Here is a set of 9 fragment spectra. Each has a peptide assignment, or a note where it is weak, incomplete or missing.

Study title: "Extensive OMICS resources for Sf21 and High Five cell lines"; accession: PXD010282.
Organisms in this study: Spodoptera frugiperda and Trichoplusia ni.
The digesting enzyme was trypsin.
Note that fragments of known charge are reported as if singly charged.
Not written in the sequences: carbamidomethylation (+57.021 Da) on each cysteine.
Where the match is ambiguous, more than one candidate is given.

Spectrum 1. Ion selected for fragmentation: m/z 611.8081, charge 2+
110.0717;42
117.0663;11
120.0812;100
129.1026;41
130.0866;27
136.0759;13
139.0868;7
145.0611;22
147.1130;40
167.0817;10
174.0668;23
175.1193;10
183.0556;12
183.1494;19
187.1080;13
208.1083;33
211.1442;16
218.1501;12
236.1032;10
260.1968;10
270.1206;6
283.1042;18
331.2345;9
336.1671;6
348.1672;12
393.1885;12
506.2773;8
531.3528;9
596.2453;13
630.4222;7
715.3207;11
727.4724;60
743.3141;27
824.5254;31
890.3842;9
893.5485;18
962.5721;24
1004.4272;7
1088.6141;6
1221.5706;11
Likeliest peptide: unassigned

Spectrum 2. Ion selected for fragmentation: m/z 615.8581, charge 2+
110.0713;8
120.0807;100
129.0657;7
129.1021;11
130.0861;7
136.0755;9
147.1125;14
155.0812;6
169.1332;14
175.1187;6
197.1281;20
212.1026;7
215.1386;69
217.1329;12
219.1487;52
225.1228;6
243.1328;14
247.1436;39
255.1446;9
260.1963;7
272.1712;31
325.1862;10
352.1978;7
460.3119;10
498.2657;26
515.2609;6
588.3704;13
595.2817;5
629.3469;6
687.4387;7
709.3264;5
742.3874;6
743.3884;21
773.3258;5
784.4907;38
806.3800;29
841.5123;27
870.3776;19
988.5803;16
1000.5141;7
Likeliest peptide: no reliable match

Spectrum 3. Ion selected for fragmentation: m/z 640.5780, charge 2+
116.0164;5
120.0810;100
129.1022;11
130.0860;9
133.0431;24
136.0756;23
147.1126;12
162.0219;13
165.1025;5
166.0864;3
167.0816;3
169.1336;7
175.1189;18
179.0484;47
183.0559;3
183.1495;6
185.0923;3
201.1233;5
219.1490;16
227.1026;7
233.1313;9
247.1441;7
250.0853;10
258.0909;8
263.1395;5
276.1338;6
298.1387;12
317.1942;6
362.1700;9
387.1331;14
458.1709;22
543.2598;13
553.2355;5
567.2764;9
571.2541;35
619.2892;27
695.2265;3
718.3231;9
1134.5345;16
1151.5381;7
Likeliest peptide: no confident match

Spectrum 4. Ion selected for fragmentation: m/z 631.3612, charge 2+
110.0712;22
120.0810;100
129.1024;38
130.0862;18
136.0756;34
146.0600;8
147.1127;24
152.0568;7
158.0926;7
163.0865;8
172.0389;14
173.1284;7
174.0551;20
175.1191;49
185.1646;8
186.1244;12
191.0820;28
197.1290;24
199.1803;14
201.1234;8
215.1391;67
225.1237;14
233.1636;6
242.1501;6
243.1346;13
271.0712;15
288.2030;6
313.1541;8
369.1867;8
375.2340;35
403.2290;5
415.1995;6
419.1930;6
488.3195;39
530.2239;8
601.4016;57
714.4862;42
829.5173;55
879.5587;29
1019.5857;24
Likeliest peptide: LTPDSFLTVIR (likely, 80%); alternatively something else (long shot, 20%)
Ions assigned:
110.0712;22 ?
120.0810;100 Imm-F
129.1024;38 ?
130.0862;18 ?
136.0756;34 ?
146.0600;8 ?
147.1127;24 ?
152.0568;7 ?
158.0926;7 y1-NH3
163.0865;8 ?
172.0389;14 ?
173.1284;7 ?
174.0551;20 ?
175.1191;49 y1
185.1646;8 ?
186.1244;12 ?
191.0820;28 ?
197.1290;24 b2-H2O
199.1803;14 ?
201.1234;8 ?
215.1391;67 b2
225.1237;14 ?
233.1636;6 ?
242.1501;6 ?
243.1346;13 ?
271.0712;15 ?
288.2030;6 y2
313.1541;8 ?
369.1867;8 ?
375.2340;35 ?
403.2290;5 ?
415.1995;6 ?
419.1930;6 ?
488.3195;39 y4
530.2239;8 ?
601.4016;57 y5
714.4862;42 ?
829.5173;55 ?
879.5587;29 ?
1019.5857;24 ?

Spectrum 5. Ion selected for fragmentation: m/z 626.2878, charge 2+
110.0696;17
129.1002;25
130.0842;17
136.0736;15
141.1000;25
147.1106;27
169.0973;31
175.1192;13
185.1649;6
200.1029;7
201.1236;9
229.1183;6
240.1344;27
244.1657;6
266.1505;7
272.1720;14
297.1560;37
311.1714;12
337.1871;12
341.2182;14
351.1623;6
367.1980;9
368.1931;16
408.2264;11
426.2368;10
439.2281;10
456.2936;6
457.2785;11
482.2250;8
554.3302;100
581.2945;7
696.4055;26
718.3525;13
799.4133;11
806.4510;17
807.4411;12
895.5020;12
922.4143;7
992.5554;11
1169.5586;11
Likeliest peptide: EGSM(+15.99)LHVDGYK (very likely, 90%)
Ions assigned:
110.0696;17 Imm-H
129.1002;25 ?
130.0842;17 y1-NH3
136.0736;15 Imm-Y
141.1000;25 ?
147.1106;27 y1
169.0973;31 ?
175.1192;13 ?
185.1649;6 ?
200.1029;7 ?
201.1236;9 ?
229.1183;6 ?
240.1344;27 ?
244.1657;6 ?
266.1505;7 ?
272.1720;14 ?
297.1560;37 ?
311.1714;12 ?
337.1871;12 ?
341.2182;14 ?
351.1623;6 y6-NH3^2
367.1980;9 y3
368.1931;16 ?
408.2264;11 ?
426.2368;10 ?
439.2281;10 ?
456.2936;6 ?
457.2785;11 ?
482.2250;8 y4
554.3302;100 ?
581.2945;7 y5
696.4055;26 ?
718.3525;13 y6
799.4133;11 ?
806.4510;17 ?
807.4411;12 ?
895.5020;12 ?
922.4143;7 ?
992.5554;11 ?
1169.5586;11 ?

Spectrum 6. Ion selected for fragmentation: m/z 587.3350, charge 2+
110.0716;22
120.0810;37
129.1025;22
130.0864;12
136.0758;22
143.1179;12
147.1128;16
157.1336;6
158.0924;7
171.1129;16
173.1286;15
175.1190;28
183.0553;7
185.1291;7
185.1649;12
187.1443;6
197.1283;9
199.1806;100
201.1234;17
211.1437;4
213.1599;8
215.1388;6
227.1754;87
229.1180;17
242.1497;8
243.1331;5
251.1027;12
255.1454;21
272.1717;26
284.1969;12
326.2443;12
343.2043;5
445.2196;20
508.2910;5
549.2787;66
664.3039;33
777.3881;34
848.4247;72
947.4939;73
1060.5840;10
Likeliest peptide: IIVAYYIYR (likely, 80%); alternatively something else (long shot, 20%)
Ions assigned:
110.0716;22 ?
120.0810;37 ?
129.1025;22 ?
130.0864;12 ?
136.0758;22 Imm-Y
143.1179;12 int VA-CO
147.1128;16 ?
157.1336;6 ?
158.0924;7 y1-NH3
171.1129;16 int VA
173.1286;15 ?
175.1190;28 y1
183.0553;7 ?
185.1291;7 ?
185.1649;12 int IV-CO
187.1443;6 ?
197.1283;9 ?
199.1806;100 a2
201.1234;17 ?
211.1437;4 ?
213.1599;8 int IV
215.1388;6 ?
227.1754;87 b2
229.1180;17 ?
242.1497;8 ?
243.1331;5 ?
251.1027;12 ?
255.1454;21 ?
272.1717;26 ?
284.1969;12 int IVA
326.2443;12 b3
343.2043;5 ?
445.2196;20 ?
508.2910;5 ?
549.2787;66 ?
664.3039;33 ?
777.3881;34 y5
848.4247;72 y6
947.4939;73 y7
1060.5840;10 y8

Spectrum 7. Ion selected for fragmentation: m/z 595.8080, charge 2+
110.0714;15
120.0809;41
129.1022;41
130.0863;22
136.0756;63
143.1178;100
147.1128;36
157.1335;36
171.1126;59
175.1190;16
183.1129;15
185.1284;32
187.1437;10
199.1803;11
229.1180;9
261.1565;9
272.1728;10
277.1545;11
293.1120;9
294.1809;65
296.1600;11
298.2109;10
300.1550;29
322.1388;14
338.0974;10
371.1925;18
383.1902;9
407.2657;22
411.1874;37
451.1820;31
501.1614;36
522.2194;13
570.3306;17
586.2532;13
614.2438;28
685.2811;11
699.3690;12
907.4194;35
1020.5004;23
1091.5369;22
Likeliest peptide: no reliable match

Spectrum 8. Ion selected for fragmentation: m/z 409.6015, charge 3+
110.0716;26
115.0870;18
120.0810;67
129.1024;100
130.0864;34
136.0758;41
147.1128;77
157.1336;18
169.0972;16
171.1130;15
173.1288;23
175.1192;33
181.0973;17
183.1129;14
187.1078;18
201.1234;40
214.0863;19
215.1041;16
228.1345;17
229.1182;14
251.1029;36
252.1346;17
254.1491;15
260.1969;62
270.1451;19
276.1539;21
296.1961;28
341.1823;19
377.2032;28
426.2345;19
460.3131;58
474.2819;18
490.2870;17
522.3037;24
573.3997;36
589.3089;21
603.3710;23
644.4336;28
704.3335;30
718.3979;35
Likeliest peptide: no confident match

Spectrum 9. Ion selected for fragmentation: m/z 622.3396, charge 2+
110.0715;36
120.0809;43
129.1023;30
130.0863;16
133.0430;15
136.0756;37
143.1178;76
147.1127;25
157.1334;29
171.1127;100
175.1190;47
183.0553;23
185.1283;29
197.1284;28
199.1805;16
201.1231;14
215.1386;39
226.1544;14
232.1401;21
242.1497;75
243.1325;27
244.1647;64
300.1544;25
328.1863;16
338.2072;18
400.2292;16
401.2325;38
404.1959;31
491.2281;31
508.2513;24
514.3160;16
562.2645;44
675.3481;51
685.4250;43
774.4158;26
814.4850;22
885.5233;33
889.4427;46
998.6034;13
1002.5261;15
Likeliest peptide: GLALEVLGSCPK (near certain, 99%)
Ions assigned:
110.0715;36 ?
120.0809;43 ?
129.1023;30 y1-H2O
130.0863;16 y1-NH3
133.0430;15 Imm-C(cam)
136.0756;37 ?
143.1178;76 a2
147.1127;25 y1
157.1334;29 ?
171.1127;100 b2
175.1190;47 ?
183.0553;23 ?
185.1283;29 ?
197.1284;28 ?
199.1805;16 ?
201.1231;14 ?
215.1386;39 ?
226.1544;14 y2-H2O
232.1401;21 ?
242.1497;75 b3
243.1325;27 ?
244.1647;64 y2
300.1544;25 ?
328.1863;16 ?
338.2072;18 ?
400.2292;16 ?
401.2325;38 ?
404.1959;31 y3
491.2281;31 y4
508.2513;24 ?
514.3160;16 ?
562.2645;44 ?
675.3481;51 ?
685.4250;43 ?
774.4158;26 ?
814.4850;22 ?
885.5233;33 ?
889.4427;46 y8
998.6034;13 ?
1002.5261;15 y9